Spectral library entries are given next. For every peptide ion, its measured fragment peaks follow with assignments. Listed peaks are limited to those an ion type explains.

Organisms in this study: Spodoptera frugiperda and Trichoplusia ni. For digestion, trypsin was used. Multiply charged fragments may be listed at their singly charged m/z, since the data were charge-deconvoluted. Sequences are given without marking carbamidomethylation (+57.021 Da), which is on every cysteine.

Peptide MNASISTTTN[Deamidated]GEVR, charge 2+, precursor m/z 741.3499
1) "175.119","21" y1
2) "246.091","49" b2
3) "274.187","21" y2
4) "317.128","31" b3
5) "386.149","26" b4-H2O
6) "404.161","12" b4
7) "460.252","56" y4
8) "575.280","22" y5
9) "676.324","16" y6
10) "777.374","19" y7
11) "878.421","27" y8
12) "965.453","100" y9
13) "1078.538","27" y10
14) "1165.572","26" y11
15) "1236.605","17" y12
Confidence: 99%

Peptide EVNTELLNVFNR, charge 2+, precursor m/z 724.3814
1) "120.081","43" immonium F
2) "175.119","48" y1
3) "198.087","21" NT-H2O internal
4) "201.123","96" a2
5) "211.108","27" b2-H2O
6) "216.098","32" NT internal
7) "229.118","22" b2
8) "289.161","18" y2
9) "325.150","20" b3-H2O
10) "341.218","13" LLN internal
11) "426.198","17" b4-H2O
12) "436.231","41" y3
13) "535.299","22" y4
14) "632.315","13" y5-NH3
15) "649.340","77" y5
16) "762.425","93" y6
17) "875.509","100" y7
18) "1004.551","58" y8
19) "1105.603","34" y9
20) "1202.626","14" y10-NH3
21) "1219.644","44" y10
Confidence: 99%